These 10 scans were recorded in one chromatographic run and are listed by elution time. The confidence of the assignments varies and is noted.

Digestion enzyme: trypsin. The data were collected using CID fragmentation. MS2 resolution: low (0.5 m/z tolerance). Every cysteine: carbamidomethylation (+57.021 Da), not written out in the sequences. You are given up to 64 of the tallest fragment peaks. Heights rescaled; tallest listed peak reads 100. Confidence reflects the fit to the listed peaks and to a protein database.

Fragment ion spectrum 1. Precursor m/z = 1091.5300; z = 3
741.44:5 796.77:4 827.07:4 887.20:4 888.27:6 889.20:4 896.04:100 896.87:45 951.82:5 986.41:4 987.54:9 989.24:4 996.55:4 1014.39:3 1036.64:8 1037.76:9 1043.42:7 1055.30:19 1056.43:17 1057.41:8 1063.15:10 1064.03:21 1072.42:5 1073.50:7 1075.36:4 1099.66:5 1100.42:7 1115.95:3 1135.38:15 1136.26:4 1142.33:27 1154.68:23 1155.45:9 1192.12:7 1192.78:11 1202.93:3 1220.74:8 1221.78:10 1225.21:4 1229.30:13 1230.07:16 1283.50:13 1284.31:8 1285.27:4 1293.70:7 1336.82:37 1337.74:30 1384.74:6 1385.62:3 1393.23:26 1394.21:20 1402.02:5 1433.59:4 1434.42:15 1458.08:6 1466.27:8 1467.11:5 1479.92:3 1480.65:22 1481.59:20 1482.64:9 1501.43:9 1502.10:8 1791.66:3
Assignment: AAQSQLSQGDLVVAIDGVN(deam)TDTM(ox)THLEAQNK selected as M+1
How sure: 70%
Alternative assignments: AAQSQLSQGDLVVAIDGVNTDTM(ox)THLEAQ(deam)N(deam)K (5%); anything else (25%)
Assignments for the leading candidate:
741.44 5 b15++
796.77 4 ?
827.07 4 ?
887.20 4 ?
888.27 6 ?
889.20 4 ?
896.04 100 y16++
896.87 45 ?
951.82 5 ?
986.41 4 b10
987.54 9 ?
989.24 4 ?
996.55 4 ?
1014.39 3 ?
1036.64 8 ?
1037.76 9 y19++
1043.42 7 ?
1055.30 19 ?
1056.43 17 ?
1057.41 8 ?
1063.15 10 ?
1064.03 21 ?
1072.42 5 ?
1073.50 7 ?
1075.36 4 ?
1099.66 5 b11
1100.42 7 ?
1115.95 3 ?
1135.38 15 ?
1136.26 4 ?
1142.33 27 ?
1154.68 23 ?
1155.45 9 ?
1192.12 7 ?
1192.78 11 ?
1202.93 3 ?
1220.74 8 y23-H2O++
1221.78 10 ?
1225.21 4 ?
1229.30 13 ?
1230.07 16 y23++
1283.50 13 ?
1284.31 8 ?
1285.27 4 ?
1293.70 7 y24++
1336.82 37 y25++
1337.74 30 ?
1384.74 6 ?
1385.62 3 ?
1393.23 26 ?
1394.21 20 ?
1402.02 5 ?
1433.59 4 ?
1434.42 15 ?
1458.08 6 ?
1466.27 8 ?
1467.11 5 ?
1479.92 3 ?
1480.65 22 ?
1481.59 20 ?
1482.64 9 ?
1501.43 9 y28++
1502.10 8 ?
1791.66 3 ?

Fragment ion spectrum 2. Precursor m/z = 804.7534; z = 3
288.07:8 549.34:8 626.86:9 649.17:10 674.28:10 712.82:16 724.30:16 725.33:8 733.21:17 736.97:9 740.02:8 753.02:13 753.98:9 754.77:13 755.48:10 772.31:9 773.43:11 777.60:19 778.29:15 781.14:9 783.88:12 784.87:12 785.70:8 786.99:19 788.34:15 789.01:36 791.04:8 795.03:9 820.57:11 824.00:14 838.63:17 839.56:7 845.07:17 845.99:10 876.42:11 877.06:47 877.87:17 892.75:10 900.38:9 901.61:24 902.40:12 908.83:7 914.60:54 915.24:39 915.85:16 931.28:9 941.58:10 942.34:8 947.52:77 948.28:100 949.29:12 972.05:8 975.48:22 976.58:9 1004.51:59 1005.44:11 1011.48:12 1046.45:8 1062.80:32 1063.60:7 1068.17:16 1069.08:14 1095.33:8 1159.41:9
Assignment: FEN(deam)AFLSHVISQHQSLLGNIR selected as M+1
How sure: 85%
Alternative assignments: anything else (15%)
Modified residues: deamidation on N3
Backbone bonds with an ion: 10 of 20
Order not shown by the fragments: F1-E2, N3-A4, S7-H8, S11-H13, S15-N19, I20-R21
Assignments:
288.07 8 y2
549.34 8 ?
626.86 9 y11++
649.17 10 ?
674.28 10 y18+++ or y12-H2O++
712.82 16 ?
724.30 16 ?
725.33 8 ?
733.21 17 y13++
736.97 9 ?
740.02 8 ?
753.02 13 ?
753.98 9 ?
754.77 13 ?
755.48 10 y7-NH3 or y20+++
772.31 9 y7
773.43 11 ?
777.60 19 ?
778.29 15 ?
781.14 9 ?
783.88 12 ?
784.87 12 ?
785.70 8 ?
786.99 19 ?
788.34 15 ?
789.01 36 ?
791.04 8 ?
795.03 9 ?
820.57 11 b14++
824.00 14 ?
838.63 17 ?
839.56 7 ?
845.07 17 y15++
845.99 10 ?
876.42 11 ?
877.06 47 ?
877.87 17 ?
892.75 10 ?
900.38 9 y8
901.61 24 y16++
902.40 12 ?
908.83 7 ?
914.60 54 ?
915.24 39 ?
915.85 16 ?
931.28 9 ?
941.58 10 ?
942.34 8 ?
947.52 77 b8
948.28 100 ?
949.29 12 ?
972.05 8 ?
975.48 22 y17++
976.58 9 ?
1004.51 59 ?
1005.44 11 ?
1011.48 12 ?
1046.45 8 b9
1062.80 32 b19++
1063.60 7 ?
1068.17 16 y19++
1069.08 14 ?
1095.33 8 ?
1159.41 9 b10

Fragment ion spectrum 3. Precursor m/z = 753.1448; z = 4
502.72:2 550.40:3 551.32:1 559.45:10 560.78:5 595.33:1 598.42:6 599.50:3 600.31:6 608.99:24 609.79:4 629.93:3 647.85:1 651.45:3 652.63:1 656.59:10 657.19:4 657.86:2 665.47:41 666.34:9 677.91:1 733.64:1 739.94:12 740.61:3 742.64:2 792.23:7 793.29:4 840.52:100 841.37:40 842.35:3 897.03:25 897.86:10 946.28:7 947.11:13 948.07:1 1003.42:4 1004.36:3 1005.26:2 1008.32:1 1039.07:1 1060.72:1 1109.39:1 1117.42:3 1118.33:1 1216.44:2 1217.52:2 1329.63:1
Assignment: HIADLAGNPDLVLPVPAFNVINGGSHAGN(deam)K selected as M+1
How sure: 60%
Alternative assignments: HIADLAGNPDLVLPVPAFN(deam)VINGGSHAGNK selected as M+1 (25%); HIADLAGNPDLVLPVPAFN(deam)VIN(deam)GGSHAGNK (5%)
Assignments for the leading candidate:
502.72 2 b10++
550.40 3 ?
551.32 1 ?
559.45 10 b11++
560.78 5 y17+++
595.33 1 ?
598.42 6 y18+++
599.50 3 ?
600.31 6 ?
608.99 24 b12++
609.79 4 ?
629.93 3 ?
647.85 1 ?
651.45 3 ?
652.63 1 ?
656.59 10 ?
657.19 4 ?
657.86 2 ?
665.47 41 b13++
666.34 9 ?
677.91 1 ?
733.64 1 ?
739.94 12 y22+++
740.61 3 ?
742.64 2 ?
792.23 7 b8
793.29 4 b8 M+1
840.52 100 y17++
841.37 40 ?
842.35 3 ?
897.03 25 y18++
897.86 10 ?
946.28 7 y19++
947.11 13 ?
948.07 1 ?
1003.42 4 ?
1004.36 3 ?
1005.26 2 ?
1008.32 1 ?
1039.07 1 ?
1060.72 1 ?
1109.39 1 ?
1117.42 3 b11
1118.33 1 b11 M+1
1216.44 2 ?
1217.52 2 ?
1329.63 1 ?

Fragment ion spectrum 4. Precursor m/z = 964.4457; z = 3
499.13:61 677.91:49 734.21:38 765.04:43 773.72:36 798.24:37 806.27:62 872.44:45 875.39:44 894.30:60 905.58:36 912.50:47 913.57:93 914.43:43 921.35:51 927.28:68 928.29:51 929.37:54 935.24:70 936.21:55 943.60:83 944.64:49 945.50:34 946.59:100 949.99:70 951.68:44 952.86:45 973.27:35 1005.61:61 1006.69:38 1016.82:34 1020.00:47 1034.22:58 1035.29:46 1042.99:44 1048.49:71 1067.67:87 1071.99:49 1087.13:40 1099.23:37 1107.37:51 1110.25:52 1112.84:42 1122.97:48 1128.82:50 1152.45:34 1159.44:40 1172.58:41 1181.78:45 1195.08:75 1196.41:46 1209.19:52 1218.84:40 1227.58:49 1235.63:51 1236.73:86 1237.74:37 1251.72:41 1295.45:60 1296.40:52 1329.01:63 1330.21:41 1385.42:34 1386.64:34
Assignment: IM(ox)KPQDFEYIWQNFVEQEEGESK selected as M+1
How sure: 65%
Alternative assignments: anything else (35%)
Assignments:
499.13 61 ?
677.91 49 ?
734.21 38 b11++
765.04 43 ?
773.72 36 ?
798.24 37 b12++
806.27 62 y7
872.44 45 ?
875.39 44 ?
894.30 60 ?
905.58 36 ?
912.50 47 ?
913.57 93 ?
914.43 43 ?
921.35 51 ?
927.28 68 ?
928.29 51 ?
929.37 54 ?
935.24 70 y8
936.21 55 ?
943.60 83 y15++
944.64 49 ?
945.50 34 ?
946.59 100 ?
949.99 70 ?
951.68 44 ?
952.86 45 ?
973.27 35 ?
1005.61 61 ?
1006.69 38 ?
1016.82 34 ?
1020.00 47 ?
1034.22 58 y9
1035.29 46 y9 M+1
1042.99 44 b16++
1048.49 71 ?
1067.67 87 ?
1071.99 49 ?
1087.13 40 ?
1099.23 37 ?
1107.37 51 ?
1110.25 52 ?
1112.84 42 ?
1122.97 48 ?
1128.82 50 ?
1152.45 34 ?
1159.44 40 ?
1172.58 41 ?
1181.78 45 ?
1195.08 75 ?
1196.41 46 ?
1209.19 52 ?
1218.84 40 ?
1227.58 49 ?
1235.63 51 ?
1236.73 86 ?
1237.74 37 ?
1251.72 41 y20++
1295.45 60 y11
1296.40 52 y11 M+1
1329.01 63 b21++
1330.21 41 ?
1385.42 34 ?
1386.64 34 ?

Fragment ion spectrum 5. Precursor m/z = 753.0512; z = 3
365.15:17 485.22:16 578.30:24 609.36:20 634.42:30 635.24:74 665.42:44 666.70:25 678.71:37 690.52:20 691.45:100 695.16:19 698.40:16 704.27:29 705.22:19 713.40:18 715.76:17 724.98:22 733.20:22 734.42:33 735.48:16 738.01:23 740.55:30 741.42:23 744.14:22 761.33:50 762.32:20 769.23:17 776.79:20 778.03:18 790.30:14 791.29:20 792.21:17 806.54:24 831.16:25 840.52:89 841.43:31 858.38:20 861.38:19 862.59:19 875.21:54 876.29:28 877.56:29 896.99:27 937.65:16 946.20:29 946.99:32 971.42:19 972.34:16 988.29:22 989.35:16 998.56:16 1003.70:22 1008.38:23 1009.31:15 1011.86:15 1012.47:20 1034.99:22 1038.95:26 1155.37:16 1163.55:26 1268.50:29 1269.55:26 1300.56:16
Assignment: AVANETGAFFFLINGPEIMSK selected as M+1
How sure: 90%
Modified residues: none
Backbone bonds with an ion: 10 of 20
Order not shown by the fragments: A1-E5, T6-F9, P16-I18, S20-K21
Assignments:
365.15 17 y3
485.22 16 b5
578.30 24 b11++
609.36 20 ?
634.42 30 ?
635.24 74 b12++
665.42 44 ?
666.70 25 ?
678.71 37 ?
690.52 20 ?
691.45 100 b13++
695.16 19 ?
698.40 16 y12++
704.27 29 y6
705.22 19 ?
713.40 18 ?
715.76 17 ?
724.98 22 ?
733.20 22 ?
734.42 33 ?
735.48 16 ?
738.01 23 ?
740.55 30 ?
741.42 23 ?
744.14 22 ?
761.33 50 y7
762.32 20 y7 M+1
769.23 17 ?
776.79 20 b15++
778.03 18 ?
790.30 14 ?
791.29 20 ?
792.21 17 ?
806.54 24 ?
831.16 25 ?
840.52 89 ?
841.43 31 ?
858.38 20 y8-NH3
861.38 19 b9
862.59 19 ?
875.21 54 y8
876.29 28 y8 M+1
877.56 29 ?
896.99 27 ?
937.65 16 ?
946.20 29 ?
946.99 32 ?
971.42 19 y9-NH3
972.34 16 ?
988.29 22 y9
989.35 16 y9 M+1
998.56 16 ?
1003.70 22 ?
1008.38 23 b10
1009.31 15 b10 M+1
1011.86 15 b19++
1012.47 20 ?
1034.99 22 ?
1038.95 26 ?
1155.37 16 b11
1163.55 26 ?
1268.50 29 b12
1269.55 26 b12 M+1
1300.56 16 ?

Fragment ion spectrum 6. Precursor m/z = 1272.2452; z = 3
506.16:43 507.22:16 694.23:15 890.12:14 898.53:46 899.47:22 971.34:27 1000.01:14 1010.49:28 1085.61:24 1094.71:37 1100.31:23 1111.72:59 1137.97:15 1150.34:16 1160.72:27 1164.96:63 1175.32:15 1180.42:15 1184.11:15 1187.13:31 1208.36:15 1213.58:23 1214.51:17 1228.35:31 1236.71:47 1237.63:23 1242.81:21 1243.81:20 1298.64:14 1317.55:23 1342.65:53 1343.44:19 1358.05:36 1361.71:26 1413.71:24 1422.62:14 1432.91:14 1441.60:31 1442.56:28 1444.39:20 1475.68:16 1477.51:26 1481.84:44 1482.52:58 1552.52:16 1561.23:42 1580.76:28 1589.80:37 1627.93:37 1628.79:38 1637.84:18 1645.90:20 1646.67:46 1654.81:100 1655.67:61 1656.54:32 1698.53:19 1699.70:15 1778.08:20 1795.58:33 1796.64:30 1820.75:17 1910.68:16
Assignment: GSDWLGDQ(deam)DAIHYMTEQAPASVVELENYGMPFSR
How sure: 50%
Alternative assignments: GSDWLGDQDAIHYMTEQ(deam)APASVVELENYGMPFSR (25%); anything else (25%)
Assignments for the leading candidate:
506.16 43 y4
507.22 16 y4 M+1
694.23 15 y6
890.12 14 ?
898.53 46 y16++
899.47 22 ?
971.34 27 y8
1000.01 14 ?
1010.49 28 b18++
1085.61 24 b20-H2O++
1094.71 37 b20++
1100.31 23 y9
1111.72 59 ?
1137.97 15 b21++
1150.34 16 ?
1160.72 27 ?
1164.96 63 ?
1175.32 15 ?
1180.42 15 ?
1184.11 15 ?
1187.13 31 ?
1208.36 15 ?
1213.58 23 y10
1214.51 17 y10 M+1
1228.35 31 ?
1236.71 47 b23++
1237.63 23 ?
1242.81 21 ?
1243.81 20 ?
1298.64 14 ?
1317.55 23 ?
1342.65 53 y11
1343.44 19 ?
1358.05 36 b25++
1361.71 26 ?
1413.71 24 b26-H2O++
1422.62 14 b26++
1432.91 14 ?
1441.60 31 y12
1442.56 28 ?
1444.39 20 ?
1475.68 16 ?
1477.51 26 ?
1481.84 44 ?
1482.52 58 ?
1552.52 16 ?
1561.23 42 b28++
1580.76 28 b29-H2O++
1589.80 37 b29++
1627.93 37 y14
1628.79 38 ?
1637.84 18 ?
1645.90 20 ?
1646.67 46 ?
1654.81 100 ?
1655.67 61 ?
1656.54 32 ?
1698.53 19 y15
1699.70 15 y15 M+1
1778.08 20 y31++
1795.58 33 y16
1796.64 30 y16 M+1
1820.75 17 b16 or b33++
1910.68 16 ?

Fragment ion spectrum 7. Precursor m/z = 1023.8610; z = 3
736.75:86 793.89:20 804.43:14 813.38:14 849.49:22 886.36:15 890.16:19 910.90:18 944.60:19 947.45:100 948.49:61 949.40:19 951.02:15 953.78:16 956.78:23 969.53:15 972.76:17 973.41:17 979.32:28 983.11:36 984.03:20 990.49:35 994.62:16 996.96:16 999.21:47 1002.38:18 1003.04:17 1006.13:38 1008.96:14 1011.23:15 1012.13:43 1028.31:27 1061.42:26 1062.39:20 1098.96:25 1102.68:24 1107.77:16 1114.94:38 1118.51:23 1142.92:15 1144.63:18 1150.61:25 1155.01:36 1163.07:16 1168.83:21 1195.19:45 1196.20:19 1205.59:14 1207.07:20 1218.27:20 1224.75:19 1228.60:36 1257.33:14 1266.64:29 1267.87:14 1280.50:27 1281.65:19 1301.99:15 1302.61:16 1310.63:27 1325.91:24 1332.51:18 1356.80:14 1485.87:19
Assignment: VLLSICSLLCDPNPDDPLVPDIAQIYK selected as M+1
How sure: 25%
Alternative assignments: anything else (75%)
Assignments:
736.75 86 ?
793.89 20 ?
804.43 14 ?
813.38 14 ?
849.49 22 y15++ or b15++
886.36 15 b8
890.16 19 ?
910.90 18 ?
944.60 19 ?
947.45 100 y8
948.49 61 y8 M+1
949.40 19 ?
951.02 15 ?
953.78 16 ?
956.78 23 ?
969.53 15 ?
972.76 17 ?
973.41 17 ?
979.32 28 ?
983.11 36 ?
984.03 20 ?
990.49 35 ?
994.62 16 ?
996.96 16 ?
999.21 47 ?
1002.38 18 ?
1003.04 17 ?
1006.13 38 ?
1008.96 14 ?
1011.23 15 ?
1012.13 43 b18++
1028.31 27 ?
1061.42 26 ?
1062.39 20 ?
1098.96 25 ?
1102.68 24 ?
1107.77 16 ?
1114.94 38 ?
1118.51 23 ?
1142.92 15 ?
1144.63 18 ?
1150.61 25 ?
1155.01 36 ?
1163.07 16 ?
1168.83 21 ?
1195.19 45 ?
1196.20 19 ?
1205.59 14 ?
1207.07 20 ?
1218.27 20 ?
1224.75 19 ?
1228.60 36 ?
1257.33 14 ?
1266.64 29 ?
1267.87 14 ?
1280.50 27 ?
1281.65 19 ?
1301.99 15 ?
1302.61 16 ?
1310.63 27 ?
1325.91 24 ?
1332.51 18 ?
1356.80 14 ?
1485.87 19 ?

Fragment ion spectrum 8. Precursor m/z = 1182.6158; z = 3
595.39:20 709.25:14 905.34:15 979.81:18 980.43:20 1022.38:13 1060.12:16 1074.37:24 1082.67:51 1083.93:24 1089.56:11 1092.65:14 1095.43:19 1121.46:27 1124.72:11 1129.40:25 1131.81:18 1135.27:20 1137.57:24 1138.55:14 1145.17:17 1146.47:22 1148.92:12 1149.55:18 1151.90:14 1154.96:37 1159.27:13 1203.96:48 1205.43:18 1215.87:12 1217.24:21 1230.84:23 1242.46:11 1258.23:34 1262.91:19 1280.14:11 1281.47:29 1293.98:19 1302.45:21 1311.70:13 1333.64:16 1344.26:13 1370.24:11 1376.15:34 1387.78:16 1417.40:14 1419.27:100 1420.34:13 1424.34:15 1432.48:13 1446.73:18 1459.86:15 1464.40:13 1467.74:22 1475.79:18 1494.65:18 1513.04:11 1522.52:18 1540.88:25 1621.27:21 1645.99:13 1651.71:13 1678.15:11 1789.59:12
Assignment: VEAPQALSENVLFGMGN(deam)PLLDISAVVDKDFLDK
How sure: 55%
Alternative assignments: VEAPQALSENVLFGMGNPLLDISAVVDKDFLDK selected as M+1 (10%); VEAPQALSEN(deam)VLFGMGNPLLDISAVVDKDFLDK (5%); anything else (30%)
Assignments for the leading candidate:
595.39 20 ?
709.25 14 b7
905.34 15 ?
979.81 18 ?
980.43 20 y18++
1022.38 13 b10-NH3
1060.12 16 ?
1074.37 24 ?
1082.67 51 ?
1083.93 24 ?
1089.56 11 ?
1092.65 14 ?
1095.43 19 ?
1121.46 27 b11-NH3
1124.72 11 ?
1129.40 25 ?
1131.81 18 ?
1135.27 20 ?
1137.57 24 ?
1138.55 14 ?
1145.17 17 ?
1146.47 22 ?
1148.92 12 ?
1149.55 18 y10
1151.90 14 ?
1154.96 37 ?
1159.27 13 ?
1203.96 48 ?
1205.43 18 ?
1215.87 12 ?
1217.24 21 ?
1230.84 23 ?
1242.46 11 ?
1258.23 34 ?
1262.91 19 ?
1280.14 11 ?
1281.47 29 ?
1293.98 19 ?
1302.45 21 ?
1311.70 13 ?
1333.64 16 b26++
1344.26 13 ?
1370.24 11 ?
1376.15 34 y25++
1387.78 16 ?
1417.40 14 ?
1419.27 100 y26++
1420.34 13 ?
1424.34 15 ?
1432.48 13 ?
1446.73 18 ?
1459.86 15 ?
1464.40 13 ?
1467.74 22 ?
1475.79 18 y27++
1494.65 18 ?
1513.04 11 b29++
1522.52 18 ?
1540.88 25 ?
1621.27 21 ?
1645.99 13 ?
1651.71 13 ?
1678.15 11 ?
1789.59 12 ?

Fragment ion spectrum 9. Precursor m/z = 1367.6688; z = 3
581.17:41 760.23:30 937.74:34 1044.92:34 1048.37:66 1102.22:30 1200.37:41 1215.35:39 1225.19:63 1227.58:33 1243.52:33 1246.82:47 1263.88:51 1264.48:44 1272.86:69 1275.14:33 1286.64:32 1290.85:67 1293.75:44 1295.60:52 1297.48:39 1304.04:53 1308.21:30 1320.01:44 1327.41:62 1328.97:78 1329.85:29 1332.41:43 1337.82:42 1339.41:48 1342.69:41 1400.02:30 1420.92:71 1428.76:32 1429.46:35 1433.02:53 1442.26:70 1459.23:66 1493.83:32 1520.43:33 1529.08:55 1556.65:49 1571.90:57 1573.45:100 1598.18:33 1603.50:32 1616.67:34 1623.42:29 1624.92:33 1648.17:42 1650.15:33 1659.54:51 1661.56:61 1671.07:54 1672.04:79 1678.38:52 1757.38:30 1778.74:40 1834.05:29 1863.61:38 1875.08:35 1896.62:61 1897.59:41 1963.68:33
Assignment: none found

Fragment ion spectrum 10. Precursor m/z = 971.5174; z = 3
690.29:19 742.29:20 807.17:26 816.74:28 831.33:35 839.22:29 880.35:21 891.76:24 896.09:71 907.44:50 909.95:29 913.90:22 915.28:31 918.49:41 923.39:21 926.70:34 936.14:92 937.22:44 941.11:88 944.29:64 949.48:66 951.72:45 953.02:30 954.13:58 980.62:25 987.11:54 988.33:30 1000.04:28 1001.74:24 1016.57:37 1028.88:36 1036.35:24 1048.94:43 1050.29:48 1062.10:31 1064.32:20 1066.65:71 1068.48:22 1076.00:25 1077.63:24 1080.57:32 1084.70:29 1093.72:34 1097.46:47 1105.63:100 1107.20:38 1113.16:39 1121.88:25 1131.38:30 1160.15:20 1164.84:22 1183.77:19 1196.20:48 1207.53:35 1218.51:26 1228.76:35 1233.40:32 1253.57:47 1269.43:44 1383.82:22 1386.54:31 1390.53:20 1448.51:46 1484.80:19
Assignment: NVLIFDLGGGTFDVSILTIEDGIFEVK selected as M+1
How sure: 35%
Alternative assignments: anything else (65%)
Assignments:
690.29 19 ?
742.29 20 ?
807.17 26 ?
816.74 28 ?
831.33 35 ?
839.22 29 ?
880.35 21 ?
891.76 24 ?
896.09 71 ?
907.44 50 ?
909.95 29 ?
913.90 22 ?
915.28 31 ?
918.49 41 ?
923.39 21 ?
926.70 34 ?
936.14 92 ?
937.22 44 ?
941.11 88 ?
944.29 64 ?
949.48 66 ?
951.72 45 ?
953.02 30 ?
954.13 58 ?
980.62 25 ?
987.11 54 ?
988.33 30 ?
1000.04 28 ?
1001.74 24 ?
1016.57 37 ?
1028.88 36 ?
1036.35 24 ?
1048.94 43 y20++
1050.29 48 ?
1062.10 31 ?
1064.32 20 ?
1066.65 71 ?
1068.48 22 ?
1076.00 25 ?
1077.63 24 ?
1080.57 32 ?
1084.70 29 ?
1093.72 34 ?
1097.46 47 ?
1105.63 100 y21++
1107.20 38 ?
1113.16 39 ?
1121.88 25 ?
1131.38 30 ?
1160.15 20 ?
1164.84 22 ?
1183.77 19 ?
1196.20 48 ?
1207.53 35 ?
1218.51 26 ?
1228.76 35 ?
1233.40 32 ?
1253.57 47 ?
1269.43 44 b24++
1383.82 22 ?
1386.54 31 ?
1390.53 20 ?
1448.51 46 ?
1484.80 19 ?